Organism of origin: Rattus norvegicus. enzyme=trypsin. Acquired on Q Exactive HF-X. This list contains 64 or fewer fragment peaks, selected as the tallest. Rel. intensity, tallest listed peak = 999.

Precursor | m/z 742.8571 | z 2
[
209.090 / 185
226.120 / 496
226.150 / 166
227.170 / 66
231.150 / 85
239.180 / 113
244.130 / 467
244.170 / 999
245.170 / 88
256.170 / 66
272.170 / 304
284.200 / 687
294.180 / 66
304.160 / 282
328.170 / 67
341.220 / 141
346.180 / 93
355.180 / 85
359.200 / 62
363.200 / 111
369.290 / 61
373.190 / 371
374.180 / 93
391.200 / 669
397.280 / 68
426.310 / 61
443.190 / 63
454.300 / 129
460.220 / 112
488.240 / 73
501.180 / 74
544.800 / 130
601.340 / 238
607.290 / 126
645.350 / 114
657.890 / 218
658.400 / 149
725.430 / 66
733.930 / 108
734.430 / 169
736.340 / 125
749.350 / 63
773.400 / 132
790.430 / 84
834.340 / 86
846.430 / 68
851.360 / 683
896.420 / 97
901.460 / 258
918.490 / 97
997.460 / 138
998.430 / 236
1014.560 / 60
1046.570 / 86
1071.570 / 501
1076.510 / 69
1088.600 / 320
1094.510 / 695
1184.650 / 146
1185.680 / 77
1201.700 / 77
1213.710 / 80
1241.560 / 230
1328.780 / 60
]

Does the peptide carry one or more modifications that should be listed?
No modifications to list.

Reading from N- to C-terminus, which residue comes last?
Lysine, symbol K.

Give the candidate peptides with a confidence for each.
  DKFPTFNFEDPK - confident, 99%

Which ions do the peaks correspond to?
b2-H2O: 226.120
b2: 244.130
y2: 244.170
int. FPT-H2O: 328.170
int. FPT: 346.180
y3: 359.200
a3: 363.200
b3-H2O: 373.190
b3-NH3: 374.180
b3: 391.200
int. PTFN: 460.220
y4: 488.240
int. PTFNF: 607.290
y6: 749.350
y7: 896.420
b8: 997.460
y9-H2O: 1076.510
y9: 1094.510
b10: 1241.560

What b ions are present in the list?
b2, b3, b8 and b10.